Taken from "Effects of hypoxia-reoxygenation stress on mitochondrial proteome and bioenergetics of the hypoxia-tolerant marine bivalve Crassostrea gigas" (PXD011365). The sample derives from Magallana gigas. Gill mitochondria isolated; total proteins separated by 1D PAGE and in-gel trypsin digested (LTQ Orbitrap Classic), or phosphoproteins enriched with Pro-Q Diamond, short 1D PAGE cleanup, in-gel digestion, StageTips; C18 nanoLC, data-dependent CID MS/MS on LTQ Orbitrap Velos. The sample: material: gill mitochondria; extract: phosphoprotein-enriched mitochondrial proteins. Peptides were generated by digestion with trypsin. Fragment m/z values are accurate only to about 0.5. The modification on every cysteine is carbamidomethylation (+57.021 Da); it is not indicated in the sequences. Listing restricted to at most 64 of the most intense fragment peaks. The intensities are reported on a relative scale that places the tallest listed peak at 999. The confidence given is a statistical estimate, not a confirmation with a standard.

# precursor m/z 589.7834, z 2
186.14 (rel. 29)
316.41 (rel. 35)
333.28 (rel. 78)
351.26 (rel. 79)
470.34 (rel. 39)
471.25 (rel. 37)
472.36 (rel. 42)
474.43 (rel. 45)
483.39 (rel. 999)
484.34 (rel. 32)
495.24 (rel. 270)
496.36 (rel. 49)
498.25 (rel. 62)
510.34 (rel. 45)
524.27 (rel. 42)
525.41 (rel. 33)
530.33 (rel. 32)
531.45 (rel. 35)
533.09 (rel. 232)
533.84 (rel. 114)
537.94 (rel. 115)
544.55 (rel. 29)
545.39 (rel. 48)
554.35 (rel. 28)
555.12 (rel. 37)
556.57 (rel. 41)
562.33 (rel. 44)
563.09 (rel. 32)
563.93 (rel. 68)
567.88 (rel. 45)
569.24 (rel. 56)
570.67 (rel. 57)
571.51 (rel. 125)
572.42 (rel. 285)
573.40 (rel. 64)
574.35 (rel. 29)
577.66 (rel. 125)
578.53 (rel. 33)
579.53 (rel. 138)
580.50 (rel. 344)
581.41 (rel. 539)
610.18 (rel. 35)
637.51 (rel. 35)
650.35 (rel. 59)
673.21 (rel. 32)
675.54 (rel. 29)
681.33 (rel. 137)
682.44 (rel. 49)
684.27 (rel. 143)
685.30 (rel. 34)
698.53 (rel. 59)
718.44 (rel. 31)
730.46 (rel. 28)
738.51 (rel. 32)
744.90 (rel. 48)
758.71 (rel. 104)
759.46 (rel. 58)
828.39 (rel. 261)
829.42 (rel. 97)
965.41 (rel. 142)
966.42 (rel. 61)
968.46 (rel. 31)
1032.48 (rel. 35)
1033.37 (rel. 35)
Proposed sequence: NVHFADSFNK (high)
Elemental formula: C53H75N15O16
Calculated monoisotopic mass: 1177.5516 Da
Bonds covered: 7 of 9
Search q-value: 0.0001
Neutral mass: 1177.552 Da
Stretches of unproven order: S7-N9
Peak identities:
186.14 (rel. 29) = a2
316.41 (rel. 35) = ?
333.28 (rel. 78) = ?
351.26 (rel. 79) = b3
470.34 (rel. 39) = a4
471.25 (rel. 37) = ?
472.36 (rel. 42) = ?
474.43 (rel. 45) = ?
483.39 (rel. 999) = y8^2+
484.34 (rel. 32) = ?
495.24 (rel. 270) = y4
496.36 (rel. 49) = y4 iso1
498.25 (rel. 62) = b4
510.34 (rel. 45) = ?
524.27 (rel. 42) = ?
525.41 (rel. 33) = ?
530.33 (rel. 32) = ?
531.45 (rel. 35) = ?
533.09 (rel. 232) = y9^2+
533.84 (rel. 114) = ?
537.94 (rel. 115) = ?
544.55 (rel. 29) = ?
545.39 (rel. 48) = ?
554.35 (rel. 28) = ?
555.12 (rel. 37) = ?
556.57 (rel. 41) = ?
562.33 (rel. 44) = ?
563.09 (rel. 32) = ?
563.93 (rel. 68) = ?
567.88 (rel. 45) = ?
569.24 (rel. 56) = b5
570.67 (rel. 57) = ?
571.51 (rel. 125) = ?
572.42 (rel. 285) = ?
573.40 (rel. 64) = ?
574.35 (rel. 29) = ?
577.66 (rel. 125) = ?
578.53 (rel. 33) = ?
579.53 (rel. 138) = ?
580.50 (rel. 344) = precursor-18^2+
581.41 (rel. 539) = ?
610.18 (rel. 35) = ?
637.51 (rel. 35) = ?
650.35 (rel. 59) = ?
673.21 (rel. 32) = ?
675.54 (rel. 29) = ?
681.33 (rel. 137) = y6
682.44 (rel. 49) = y6 iso1
684.27 (rel. 143) = b6
685.30 (rel. 34) = b6 iso1
698.53 (rel. 59) = ?
718.44 (rel. 31) = ?
730.46 (rel. 28) = ?
738.51 (rel. 32) = ?
744.90 (rel. 48) = ?
758.71 (rel. 104) = ?
759.46 (rel. 58) = ?
828.39 (rel. 261) = y7
829.42 (rel. 97) = y7 iso1
965.41 (rel. 142) = y8
966.42 (rel. 61) = y8 iso1
968.46 (rel. 31) = ?
1032.48 (rel. 35) = b9
1033.37 (rel. 35) = ?